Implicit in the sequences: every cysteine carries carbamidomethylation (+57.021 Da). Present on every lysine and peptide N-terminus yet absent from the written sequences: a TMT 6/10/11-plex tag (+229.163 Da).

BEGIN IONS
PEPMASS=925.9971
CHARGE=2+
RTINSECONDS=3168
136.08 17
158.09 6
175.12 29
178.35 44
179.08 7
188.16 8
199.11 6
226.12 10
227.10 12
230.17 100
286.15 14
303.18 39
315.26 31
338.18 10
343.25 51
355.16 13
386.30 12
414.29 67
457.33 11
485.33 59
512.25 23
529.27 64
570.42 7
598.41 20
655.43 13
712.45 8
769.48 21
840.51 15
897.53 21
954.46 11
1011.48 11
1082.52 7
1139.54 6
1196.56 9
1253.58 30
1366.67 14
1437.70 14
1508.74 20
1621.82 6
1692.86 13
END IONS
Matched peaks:
- 175.12: y1 +R
- 303.18: y2 +Q
- 529.27: y4 +PE
- 954.46: y9
- 1011.48: y10 +G
- 1082.52: y11 +A
- 1139.54: y12 +G
- 1196.56: y13 +G
- 1253.58: y14 +G
- 1366.67: y15 +L
- 1437.70: y16 +A
- 1508.74: y17 +A
- 343.25: b1 +L
- 414.29: b2 +A
- 485.33: b3 +A
- 598.41: b4 +L
- 655.43: b5 +G
- 712.45: b6 +G
- 769.48: b7 +G
- 840.51: b8 +A
- 897.53: b9 +G
- 158.09: y1-NH3
- 286.15: y2-NH3
- 512.25: y4-NH3
- 315.26: a1
- 386.30: a2
- 457.33: a3
- 570.42: a4
- 199.11: internal EP-CO
- 226.12: internal AGP
- 227.10: internal EP
- 355.16: internal PEQ
- 230.17: cleaved tag
Match: LAALGGGAGPGAAEPEQR
Est. probability: 99%
Other possibilities: none in contention
Calculated monoisotopic mass: 1849.9849 Da
Error: -2.8 ppm
Bonds covered: 12 of 17
Source protein: Taperin (TPRN, Q4KMQ1)

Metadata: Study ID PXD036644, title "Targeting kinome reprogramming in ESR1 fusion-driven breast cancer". The study's record names Homo sapiens and Mus musculus. Conditions of this sample: material: patient-derived xenograft tumor; clinical group: ER-positive breast cancer; fraction: 04. The digest was prepared with trypsin. Setup: LTQ Orbitrap, HCD.